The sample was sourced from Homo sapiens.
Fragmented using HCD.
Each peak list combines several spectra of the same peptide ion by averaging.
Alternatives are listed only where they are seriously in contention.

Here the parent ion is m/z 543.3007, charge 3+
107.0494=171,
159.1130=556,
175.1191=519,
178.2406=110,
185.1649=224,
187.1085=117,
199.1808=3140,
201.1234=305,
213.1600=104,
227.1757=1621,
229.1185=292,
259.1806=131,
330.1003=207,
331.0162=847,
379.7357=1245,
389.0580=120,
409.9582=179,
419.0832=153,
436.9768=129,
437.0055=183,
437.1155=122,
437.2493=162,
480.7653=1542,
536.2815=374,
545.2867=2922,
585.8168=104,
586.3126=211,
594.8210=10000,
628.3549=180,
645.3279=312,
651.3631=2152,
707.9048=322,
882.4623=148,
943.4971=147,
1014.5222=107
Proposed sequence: (+42.01)-RQLVESDINSLRR (99%)
Modified residues: acetylation on the N-terminus; From protein: Keratin, type I cuticular Ha3-II (KRT33B, Q14525); Residues: 152-164; Species: Homo sapiens
Peaks accounted for: 594.8210 y10 2+ | 545.2867 y9 2+ | 651.3631 y11 2+ | 480.7653 y8 2+ | 379.7357 y6 2+ | 175.1191 y1 | 536.2815 y9-H2O 2+ | 201.1234 int SL | 229.1185 int VE | 185.1649 int LV-CO | 586.3126 y10-NH3 2+ | 628.3549 y5-NH3 | 437.2493 y7 2+ | 943.4971 y8-NH3 | 213.1600 int LV | 585.8168 y10-H2O 2+